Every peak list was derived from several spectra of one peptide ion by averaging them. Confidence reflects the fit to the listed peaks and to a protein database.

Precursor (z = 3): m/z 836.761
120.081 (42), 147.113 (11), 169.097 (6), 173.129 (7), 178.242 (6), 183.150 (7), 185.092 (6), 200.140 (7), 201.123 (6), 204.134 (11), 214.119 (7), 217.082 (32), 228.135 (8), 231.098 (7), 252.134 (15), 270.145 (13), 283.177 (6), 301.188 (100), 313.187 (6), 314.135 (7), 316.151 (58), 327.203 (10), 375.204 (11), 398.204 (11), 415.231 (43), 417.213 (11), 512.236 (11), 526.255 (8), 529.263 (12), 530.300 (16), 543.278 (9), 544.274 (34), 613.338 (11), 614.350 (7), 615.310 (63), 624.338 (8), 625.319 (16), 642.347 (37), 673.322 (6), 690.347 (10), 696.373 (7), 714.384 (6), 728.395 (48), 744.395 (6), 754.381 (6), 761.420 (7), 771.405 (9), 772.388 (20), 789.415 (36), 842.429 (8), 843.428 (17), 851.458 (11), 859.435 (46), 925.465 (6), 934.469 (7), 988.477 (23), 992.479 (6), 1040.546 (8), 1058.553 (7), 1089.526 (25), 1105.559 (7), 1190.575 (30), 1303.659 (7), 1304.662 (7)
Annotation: 147.113 is y1, 204.134 is y2, 301.188 is y3, 544.274 is y5, 615.310 is y6, 728.395 is y7, 859.435 is y8, 988.477 is y9, 1089.526 is y10, 1190.575 is y11, 1303.659 is y12, 217.082 is b2, 316.151 is b3, 529.263 is b5, 642.347 is b6, 789.415 is b7, 1058.553 is b10, 283.177 is y3-H2O, 398.204 is y4-NH3, 925.465 is y17-NH3++, 512.236 is b5-NH3, 624.338 is b6-H2O, 625.319 is b6-NH3, 771.405 is b7-H2O, 772.388 is b7-NH3, 1040.546 is b10-H2O, 614.350 is a6, 761.420 is a7, 169.097 is int(PA), 200.140 is int(NL-CO), 214.119 is int(VN), 228.135 is int(NL), 231.098 is int(TE), 252.134 is int(PAT-H2O), 270.145 is int(PAT), 313.187 is int(VVN), 327.203 is int(VNL), 375.204 is int(NLF), 417.213 is int(FPAT), 530.300 is int(PATFL), 120.081 is imm. F, 1304.662 is y12 isotope
Rank 1: TDVVNLFPATFLTTEMIAENPGK
Probability: 99%
Mods: none; Formula: C113H178N26O36S; Calculated mass: 2507.2618 Da; Protein's organism: Homo sapiens; Residues whose order the peaks leave open: T1-D2, V4-N5, P8-T10, E19-N20

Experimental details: Sample: Homo sapiens. Fragmentation was done with HCD.